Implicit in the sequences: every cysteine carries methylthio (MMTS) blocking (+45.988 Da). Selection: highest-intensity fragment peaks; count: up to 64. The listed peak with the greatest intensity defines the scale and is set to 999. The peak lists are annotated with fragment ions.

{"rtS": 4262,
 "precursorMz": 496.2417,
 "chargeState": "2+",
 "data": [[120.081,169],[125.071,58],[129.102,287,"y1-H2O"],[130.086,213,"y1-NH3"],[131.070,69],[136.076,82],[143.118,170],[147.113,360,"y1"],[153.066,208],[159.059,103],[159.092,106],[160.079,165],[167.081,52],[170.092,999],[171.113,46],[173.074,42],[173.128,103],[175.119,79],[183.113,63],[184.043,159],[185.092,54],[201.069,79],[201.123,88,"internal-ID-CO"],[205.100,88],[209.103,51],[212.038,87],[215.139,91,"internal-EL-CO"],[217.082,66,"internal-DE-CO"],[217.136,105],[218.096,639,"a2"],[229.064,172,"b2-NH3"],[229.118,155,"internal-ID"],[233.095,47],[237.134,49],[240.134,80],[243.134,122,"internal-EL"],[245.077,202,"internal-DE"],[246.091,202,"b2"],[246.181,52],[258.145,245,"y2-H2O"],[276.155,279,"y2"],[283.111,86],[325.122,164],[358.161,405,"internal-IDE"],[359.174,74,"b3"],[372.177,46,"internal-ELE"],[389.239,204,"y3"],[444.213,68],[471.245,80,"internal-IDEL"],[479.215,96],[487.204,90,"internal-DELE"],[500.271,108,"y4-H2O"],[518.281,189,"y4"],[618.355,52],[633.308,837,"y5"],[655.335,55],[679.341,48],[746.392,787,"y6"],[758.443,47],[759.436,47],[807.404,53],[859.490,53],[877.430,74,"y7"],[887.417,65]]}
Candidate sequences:
1. NMIDELEK (prob. 0.99)
Chemical formula: C41H70N10O16S
Theoretical neutral mass: 990.4692 Da
Backbone bonds with an ion: 7 of 7
Observed mass: 990.469 Da
Residues whose order the peaks leave open: none

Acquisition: The sample was prepared from Marchantia polymorpha. Enzymatic digestion was performed using trypsin. Instrument used: Orbitrap Exploris 480. Fragmentation used: HCD.